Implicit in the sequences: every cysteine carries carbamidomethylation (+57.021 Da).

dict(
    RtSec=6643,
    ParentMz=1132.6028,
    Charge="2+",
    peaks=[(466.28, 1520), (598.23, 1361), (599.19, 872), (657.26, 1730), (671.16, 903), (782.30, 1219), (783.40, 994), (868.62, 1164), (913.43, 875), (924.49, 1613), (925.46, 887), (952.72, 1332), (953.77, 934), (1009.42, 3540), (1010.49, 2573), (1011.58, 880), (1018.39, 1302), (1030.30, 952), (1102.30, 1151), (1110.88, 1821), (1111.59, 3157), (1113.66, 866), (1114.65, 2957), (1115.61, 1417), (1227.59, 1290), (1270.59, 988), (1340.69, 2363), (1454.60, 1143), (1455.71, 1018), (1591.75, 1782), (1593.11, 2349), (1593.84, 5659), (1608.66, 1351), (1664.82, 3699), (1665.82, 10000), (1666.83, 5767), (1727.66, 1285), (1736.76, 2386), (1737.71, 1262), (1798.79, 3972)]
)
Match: MVLVDLPGVINTVTSGMAPDTK[+6.0201] [90%]
Modifications: a heavy SILAC label on K22
Theoretical neutral mass: 2263.1899 Da
Matched intensity: 23%
Cleavages seen: 6 of 21
Interpreted peaks: 466.28: y4, 913.43: y9, 924.49: b9, 925.46: b9 iso1, 1113.66: y11, 1227.59: y12, 1340.69: y13, 1593.84: y16, 1798.79: b18

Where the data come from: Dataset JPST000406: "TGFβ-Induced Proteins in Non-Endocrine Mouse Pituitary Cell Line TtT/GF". The sample was sourced from Mus musculus. Sample details: strain: TtT/GF; material: cultured cells; silac mix: vehicle (light) and SB431542 TGFβ receptor I inhibitor (heavy); fraction: fraction 3. Cleavage enzyme: trypsin. Tandem mass spectra were obtained on LTQ Orbitrap. Fragments were measured at unit resolution, so match them within 0.5 m/z.